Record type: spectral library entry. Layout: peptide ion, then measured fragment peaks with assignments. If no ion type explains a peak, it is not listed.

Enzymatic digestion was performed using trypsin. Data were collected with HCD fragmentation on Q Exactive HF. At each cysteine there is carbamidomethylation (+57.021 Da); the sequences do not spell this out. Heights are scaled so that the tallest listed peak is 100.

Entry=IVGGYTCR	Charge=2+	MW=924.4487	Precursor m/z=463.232
      m/e Rel. Int.       Ion
    72.08        17 immonium V
    74.06         2 immonium T
    86.10        79 immonium L/I
   136.08         3 immonium Y
   175.12         6        y1
   185.16        63        a2
   213.16        13        b2
   318.12         3    y2-NH3
   335.15         1        y2
   419.17         2    y3-NH3
   436.20         4        y3
   599.26         1        y4
   656.28         6        y5
   696.27         3    y6-NH3
   713.30       100        y6
   812.37        17        y7
Probability correct: 99%

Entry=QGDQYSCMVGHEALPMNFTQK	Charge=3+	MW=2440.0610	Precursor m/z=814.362
      m/e Rel. Int.       Ion
   284.09        13    b3-NH3
   301.11        33        b3
   412.15        31    b4-NH3
   433.21        12      y7^2
   575.21        17    b5-NH3
   687.76        16 b12-H2O^2
   723.27        23 b13-H2O^2
   736.36        12     y13^2
   779.82         9 b14-H2O^2
   808.35        30 precursor-H2O^3
   808.69        50 precursor-NH3^3
   848.39        10    y7-NH3
   865.42       100        y7
   881.90        13     y15^2
   882.40        17   y15^2+i
   925.43        40     y16^2
   978.50        21        y8
  1006.96        21     y17^2
  1007.45        30   y17^2+i
  1049.54        23        y9
  1148.48        12 y20-NH3^2
  1178.58        23       y10
  1315.63        10       y11
  1372.65        13       y12
  1446.52         9   b13-NH3
Probability correct: 99%

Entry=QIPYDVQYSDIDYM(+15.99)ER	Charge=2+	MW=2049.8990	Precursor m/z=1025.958
      m/e Rel. Int.       Ion
   214.15        77        a2
   242.15        21        b2
   376.15        97  int(PYD)
   475.22        39 int(PYDV)
   603.27        35 int(PYDVQ)
   614.25        28        y4
   729.28        19        y5
   766.33        16 int(PYDVQY)
   842.37        20        y6
   905.38        61     y14^2
   957.38        17        y7
  1016.94        14 precursor-H2O^2
  1044.42        65        y8
  1207.49        89        y9
  1318.53        20   y10-NH3
  1335.55        54       y10
  1434.60        24       y11
  1549.63        39       y12
  1712.68        16       y13
  1745.76        46 y14-CH4SO
  1809.75       100       y14
Probability correct: 99%